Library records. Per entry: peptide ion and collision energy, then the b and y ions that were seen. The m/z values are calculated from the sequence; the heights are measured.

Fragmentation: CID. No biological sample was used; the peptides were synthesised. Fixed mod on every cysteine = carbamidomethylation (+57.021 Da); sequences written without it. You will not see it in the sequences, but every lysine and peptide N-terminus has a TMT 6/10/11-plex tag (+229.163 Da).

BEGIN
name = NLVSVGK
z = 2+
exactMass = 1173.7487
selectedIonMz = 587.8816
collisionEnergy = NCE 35
peak	M/Z	height	label
1	344.213	0.25	b1
2	376.276	0.29	y1
3	416.279	0.02	y6++
4	433.297	0.33	y2
5	457.297	0.40	b2
6	532.366	0.18	y3
7	556.366	1.00	b3
8	619.398	0.60	y4
9	643.398	0.24	b4
10	718.466	0.43	y5
11	742.466	0.13	b5
12	799.488	0.08	b6
13	831.550	0.19	y6
END

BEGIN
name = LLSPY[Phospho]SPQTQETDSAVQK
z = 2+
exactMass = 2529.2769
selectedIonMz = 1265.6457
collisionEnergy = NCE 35
peak	M/Z	height	label
1	376.276	0.10	y1
2	456.338	0.37	b2
3	504.334	0.19	y2
4	543.370	0.75	b3
5	603.403	0.17	y3
6	617.827	0.02	y9++
7	674.440	0.07	y4
8	732.381	0.03	y11++
9	761.472	1.00	y5
10	780.907	0.02	y12++
11	824.423	0.02	y13++
12	876.499	0.14	y6
13	883.453	0.12	b5
14	945.938	0.07	y14++
15	970.485	0.13	b6
16	977.547	0.28	y7
17	994.464	0.18	y15++
18	1037.980	0.09	y16++
19	1067.538	0.03	b7
20	1094.522	0.07	y17++
21	1106.589	0.29	y8
22	1195.596	0.26	b8
23	1234.648	0.50	y9
24	1296.644	0.02	b9
25	1335.695	0.25	y10
26	1424.702	0.13	b10
27	1463.754	0.03	y11
28	1553.745	0.11	b11
29	1560.807	0.56	y12
30	1647.839	0.16	y13
31	1654.793	0.04	b12
32	1769.820	0.52	b13
33	1856.852	0.01	b14
34	1890.868	0.19	y14
35	1927.889	0.03	b15
36	1987.921	0.65	y15
END

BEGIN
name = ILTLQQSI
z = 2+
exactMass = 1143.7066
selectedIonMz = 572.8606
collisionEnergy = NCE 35
peak	M/Z	height	label
1	219.134	0.32	y2
2	343.254	0.26	b1
3	347.193	0.37	y3
4	456.338	0.26	b2
5	475.251	0.26	y4
6	557.386	0.26	b3
7	588.335	0.11	y5
8	670.470	0.53	b4
9	689.383	0.21	y6
10	798.529	1.00	b5
11	802.467	0.11	y7
12	926.587	0.90	b6
END

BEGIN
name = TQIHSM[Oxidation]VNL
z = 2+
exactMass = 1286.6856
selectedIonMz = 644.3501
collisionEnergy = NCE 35
peak	M/Z	height	label
1	246.145	0.01	y2
2	345.213	0.02	y3
3	355.213	0.03	b4++
4	398.729	0.09	b5++
5	459.276	0.04	b2
6	472.247	0.40	b6++
7	492.249	0.01	y4
8	521.781	0.57	b7++
9	572.361	0.13	b3
10	579.281	1.00	y5
11	709.419	0.25	b4
12	716.340	0.06	y6
13	796.451	0.07	b5
14	829.424	0.01	y7
15	943.487	0.03	b6
16	1042.555	0.02	b7
END